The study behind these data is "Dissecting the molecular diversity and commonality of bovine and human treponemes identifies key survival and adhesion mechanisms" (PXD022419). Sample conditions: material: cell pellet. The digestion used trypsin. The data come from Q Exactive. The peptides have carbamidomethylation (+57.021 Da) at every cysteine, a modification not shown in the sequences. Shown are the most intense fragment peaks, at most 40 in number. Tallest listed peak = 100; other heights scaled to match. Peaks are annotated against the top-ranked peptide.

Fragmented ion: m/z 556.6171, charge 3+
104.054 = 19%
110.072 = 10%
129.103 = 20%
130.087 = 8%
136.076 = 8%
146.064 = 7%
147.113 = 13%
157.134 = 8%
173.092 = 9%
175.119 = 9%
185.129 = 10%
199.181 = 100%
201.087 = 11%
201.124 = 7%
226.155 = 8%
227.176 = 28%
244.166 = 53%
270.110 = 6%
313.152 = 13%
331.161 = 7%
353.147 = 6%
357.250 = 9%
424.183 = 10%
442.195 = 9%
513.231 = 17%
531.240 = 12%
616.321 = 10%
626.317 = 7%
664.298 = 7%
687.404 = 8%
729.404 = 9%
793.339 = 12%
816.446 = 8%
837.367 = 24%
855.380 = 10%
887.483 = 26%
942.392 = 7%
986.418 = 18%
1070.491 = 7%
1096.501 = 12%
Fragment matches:
175.119  y1
616.321  y5
729.404  y6
104.054  immonium M
110.072  immonium H
Best match: MSDILANGHINNNVR, toss-up
Looks chimeric with: IIAESATALPK, 2+, precursor 557.33. Ions: y1 147.113, b2 227.176, y2 244.166, y3 357.250, y7 687.404, y8 816.446, y9 887.483